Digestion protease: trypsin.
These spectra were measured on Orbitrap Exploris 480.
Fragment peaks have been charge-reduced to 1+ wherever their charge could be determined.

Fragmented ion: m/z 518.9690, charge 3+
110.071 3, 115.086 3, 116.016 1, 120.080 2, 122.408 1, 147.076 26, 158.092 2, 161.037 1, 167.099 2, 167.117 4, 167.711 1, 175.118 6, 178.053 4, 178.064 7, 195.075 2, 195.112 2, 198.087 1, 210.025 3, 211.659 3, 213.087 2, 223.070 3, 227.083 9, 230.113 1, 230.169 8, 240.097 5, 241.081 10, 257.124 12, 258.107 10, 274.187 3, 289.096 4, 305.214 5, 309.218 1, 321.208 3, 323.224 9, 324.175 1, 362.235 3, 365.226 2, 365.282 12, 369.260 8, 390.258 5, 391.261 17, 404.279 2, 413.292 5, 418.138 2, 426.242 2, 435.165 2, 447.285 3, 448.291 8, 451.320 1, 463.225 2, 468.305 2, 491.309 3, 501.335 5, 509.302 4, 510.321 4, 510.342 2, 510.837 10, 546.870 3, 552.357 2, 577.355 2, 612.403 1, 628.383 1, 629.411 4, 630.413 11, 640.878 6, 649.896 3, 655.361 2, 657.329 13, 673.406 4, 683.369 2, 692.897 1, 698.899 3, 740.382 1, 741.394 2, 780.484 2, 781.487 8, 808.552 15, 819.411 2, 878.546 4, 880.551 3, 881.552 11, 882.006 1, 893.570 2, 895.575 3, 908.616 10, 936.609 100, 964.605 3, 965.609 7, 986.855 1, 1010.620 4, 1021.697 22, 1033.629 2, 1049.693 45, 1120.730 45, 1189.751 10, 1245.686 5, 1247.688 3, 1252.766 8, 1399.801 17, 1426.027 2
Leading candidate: (tmtpro)-K(tmtpro)AQIAC(cam)QQ
Chance of being right: 99%
Mods: a TMTpro tag on the N-terminus, a TMTpro tag on K1 and carbamidomethylation on C6; Chemical formula: C54[13C]14H117N15[15N]4O19S; Theoretical neutral mass: 1553.8845 Da; Precursor mass error: +0.4 ppm; Measured neutral mass: 1553.885 Da; Cleavage: one end was not made by the enzyme; Residues the ladder does not order: none
Labelled peaks: 936.609: b3, 1120.730: b5, 1049.693: b4, 147.076: y1, 1021.697: a4, 808.552: b2, 257.124: y2-H2O, 908.616: a3, 258.107: y2-NH3, 369.260: b1 2+, 640.878: b6 2+, 305.214: cleaved tag, 289.096: int C(cam)Q, 435.165: y3, 552.357: b5-NH3 2+, 418.138: y3-NH3